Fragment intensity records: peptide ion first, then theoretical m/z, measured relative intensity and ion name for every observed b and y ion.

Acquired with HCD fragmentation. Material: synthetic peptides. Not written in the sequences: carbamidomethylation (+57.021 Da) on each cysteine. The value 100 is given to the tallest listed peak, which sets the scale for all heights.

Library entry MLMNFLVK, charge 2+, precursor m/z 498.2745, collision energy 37
147.113 <43%> "y1"
245.132 <51%> "b2"
246.181 <49%> "y2"
359.265 <37%> "y3"
490.215 <4%> "b4"
506.334 <27%> "y4"
620.377 <37%> "y5"
751.417 <100%> "y6"
864.501 <40%> "y7"

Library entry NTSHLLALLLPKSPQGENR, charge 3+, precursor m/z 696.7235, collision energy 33
175.119 <22%> "y1"
216.098 <14%> "b2"
440.189 <9%> "b4"
475.226 <5%> "y4"
482.285 <8%> "b9(2+)"
506.762 <44%> "y9(2+)"
553.273 <17%> "b5"
563.304 <13%> "y10(2+)"
666.357 <10%> "b6"
700.337 <36%> "y6"
711.907 <6%> "y13(2+)"
737.394 <25%> "b7"
768.449 <10%> "y14(2+)"
787.369 <39%> "y7"
824.991 <10%> "y15(2+)"
850.478 <42%> "b8"
893.520 <13%> "y16(2+)"
915.464 <18%> "y8"
937.036 <10%> "y17(2+)"
963.562 <31%> "b9"
1012.517 <100%> "y9"
1076.646 <10%> "b10"
1125.601 <7%> "y10"
1238.685 <5%> "y11"

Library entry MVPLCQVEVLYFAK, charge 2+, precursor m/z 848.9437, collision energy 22
231.116 <2%> "b2"
628.821 <1%> "y10(2+)"
733.889 <100%> "y12(2+)"
869.477 <1%> "y7"
1096.604 <1%> "y9"
1256.634 <2%> "y10"
1466.771 <5%> "y12"

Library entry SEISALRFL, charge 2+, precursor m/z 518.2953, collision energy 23
132.102 <2%> "y1"
217.082 <71%> "b2"
279.170 <7%> "y2"
330.166 <20%> "b3"
379.214 <3%> "b7(2+)"
410.258 <25%> "y7(2+)"
417.198 <7%> "b4"
435.271 <10%> "y3"
452.748 <1%> "b8(2+)"
488.235 <3%> "b5"
548.355 <20%> "y4"
601.319 <1%> "b6"
619.393 <25%> "y5"
706.425 <100%> "y6"
757.420 <8%> "b7"
819.509 <55%> "y7"
904.489 <3%> "b8"

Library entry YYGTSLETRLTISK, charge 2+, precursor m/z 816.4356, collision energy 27
147.113 <25%> "y1"
234.145 <100%> "y2"
327.134 <50%> "b2"
384.155 <25%> "b3"
653.372 <75%> "y12(2+)"
734.904 <50%> "y13(2+)"
818.509 <25%> "y7"
947.552 <50%> "y8"
1060.636 <25%> "y9"
1147.668 <50%> "y10"
1305.737 <100%> "y12"
1398.726 <75%> "b12"
1485.758 <25%> "b13"

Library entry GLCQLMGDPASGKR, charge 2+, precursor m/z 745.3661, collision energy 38
171.113 <7%> "b2"
175.119 <18%> "y1"
303.214 <2%> "y2"
331.143 <10%> "b3"
360.235 <2%> "y3"
447.267 <3%> "y4"
459.202 <2%> "b4"
518.305 <2%> "y5"
615.357 <100%> "y6"
658.310 <1%> "b13(2+)"
703.327 <2%> "b6"
730.384 <3%> "y7"
787.406 <16%> "y8"
918.446 <21%> "y9"
1031.530 <13%> "y10"
1159.589 <4%> "y11"
1319.620 <2%> "y12"

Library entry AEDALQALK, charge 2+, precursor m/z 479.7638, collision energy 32
147.113 <15%> "y1"
201.087 <58%> "b2"
260.197 <12%> "y2"
286.692 <1%> "y5(2+)"
316.114 <23%> "b3"
331.234 <28%> "y3"
387.151 <4%> "b4"
459.293 <21%> "y4"
572.377 <25%> "y5"
628.294 <2%> "b6"
643.414 <28%> "y6"
758.441 <100%> "y7"
887.483 <9%> "y8"

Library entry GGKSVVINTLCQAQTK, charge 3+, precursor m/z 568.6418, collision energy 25
147.113 <4%> "y1"
243.145 <1%> "b3"
248.160 <9%> "y2"
321.203 <2%> "b7(2+)"
368.176 <11%> "y6(2+)"
376.219 <5%> "y3"
378.224 <5%> "b8(2+)"
424.718 <7%> "y7(2+)"
428.748 <22%> "b9(2+)"
429.246 <12%> "b5"
447.256 <10%> "y4"
475.242 <5%> "y8(2+)"
485.290 <4%> "b10(2+)"
528.314 <27%> "b6"
532.264 <4%> "y9(2+)"
575.315 <17%> "y5"
588.806 <2%> "y10(2+)"
629.335 <2%> "b12(2+)"
641.398 <20%> "b7"
735.345 <100%> "y6"
755.441 <13%> "b8"
848.429 <22%> "y7"
856.489 <20%> "b9"
949.477 <10%> "y8"
969.573 <4%> "b10"
1063.520 <6%> "y9"

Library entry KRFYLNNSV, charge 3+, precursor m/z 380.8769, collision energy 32
118.086 <100%> "y1"
205.118 <32%> "y2"
285.203 <10%> "b2"
298.171 <18%> "b4(2+)"
354.713 <10%> "b5(2+)"
411.735 <32%> "b6(2+)"
432.272 <8%> "b3"
468.756 <11%> "b7(2+)"
595.335 <32%> "b4"
708.419 <40%> "b5"
822.462 <65%> "b6"
936.505 <9%> "b7"

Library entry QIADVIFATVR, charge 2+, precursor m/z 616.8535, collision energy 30
175.119 <7%> "y1"
242.150 <17%> "b2"
274.187 <3%> "y2"
313.187 <5%> "b3"
375.235 <8%> "y3"
428.214 <4%> "b4"
446.272 <19%> "y4"
527.282 <4%> "b5"
593.341 <66%> "y5"
706.425 <71%> "y6"
805.493 <31%> "y7"
920.520 <35%> "y8"
991.557 <100%> "y9"
1104.641 <5%> "y10"

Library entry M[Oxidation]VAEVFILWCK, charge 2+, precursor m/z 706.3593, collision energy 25
147.113 <4%> "y1"
247.111 <52%> "b2"
307.143 <23%> "y2"
318.148 <40%> "b3"
447.191 <24%> "b4"
493.223 <33%> "y3"
546.259 <16%> "b5"
606.307 <28%> "y4"
693.328 <9%> "b6"
719.391 <18%> "y5"
806.412 <9%> "b7"
866.459 <53%> "y6"
919.496 <8%> "b8"
965.528 <33%> "y7"
1094.570 <48%> "y8"
1105.575 <3%> "b9"
1165.607 <100%> "y9"
1264.676 <6%> "y10"

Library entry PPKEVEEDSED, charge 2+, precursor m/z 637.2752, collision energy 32
134.045 <67%> "y1"
263.087 <30%> "y2"
350.119 <23%> "y3"
452.250 <23%> "b4"
462.719 <32%> "b8(2+)"
506.235 <70%> "b9(2+)"
551.319 <32%> "b5"
570.756 <53%> "b10(2+)"
680.361 <45%> "b6"
809.404 <65%> "b7"
924.431 <91%> "b8"
1011.463 <100%> "b9"
1140.505 <32%> "b10"

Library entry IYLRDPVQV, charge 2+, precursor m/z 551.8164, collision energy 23
118.086 <5%> "y1"
246.145 <34%> "y2"
277.155 <18%> "b2"
379.713 <4%> "b6(2+)"
390.239 <1%> "b3"
429.248 <10%> "b7(2+)"
442.266 <2%> "y4"
493.277 <48%> "b8(2+)"
495.274 <2%> "y8(2+)"
546.340 <3%> "b4"
557.293 <2%> "y5"
661.367 <7%> "b5"
713.394 <5%> "y6"
758.420 <6%> "b6"
826.478 <33%> "y7"
857.488 <100%> "b7"
985.547 <14%> "b8"
989.541 <9%> "y8"